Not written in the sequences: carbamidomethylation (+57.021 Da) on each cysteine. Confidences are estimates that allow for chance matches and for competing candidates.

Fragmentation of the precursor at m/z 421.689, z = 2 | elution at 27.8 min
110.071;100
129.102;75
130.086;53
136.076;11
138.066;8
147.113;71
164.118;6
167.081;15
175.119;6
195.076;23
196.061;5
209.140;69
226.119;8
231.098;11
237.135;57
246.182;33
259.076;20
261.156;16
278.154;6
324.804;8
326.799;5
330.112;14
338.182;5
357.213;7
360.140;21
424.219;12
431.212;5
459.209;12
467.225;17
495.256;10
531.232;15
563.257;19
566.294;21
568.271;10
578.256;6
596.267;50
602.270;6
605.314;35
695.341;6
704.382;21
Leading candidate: EM[Oxidation]AAYNK
Confidence in the match: confident, 99%
Mods: oxidation on M2
Matched intensity: 34%
Backbone bonds with an ion: 5 of 6
Protein: Chaperone protein DnaK (dnaK, A0A857DFR9)
Neutral mass: 841.363 Da
Stretches of unproven order: E1-M2
Assigned peaks:
147.113 y1
261.156 y2
424.219 y3
495.256 y4
566.294 y5
129.102 y1-H2O
130.086 y1-NH3
259.076 b2-H2O
330.112 b3-H2O
136.076 immonium Y
Probably mixed in: HVTEEVK [z=2] - b2 237.135, y2 246.182, b3 338.182, b4 467.225, b5 596.267, y5 605.314, y6 704.382

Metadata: In terms of species, the sample is from Dehalobacter restrictus. enzyme=trypsin. The mass spectrometer used was Orbitrap Exploris 480, with HCD as the fragmentation method.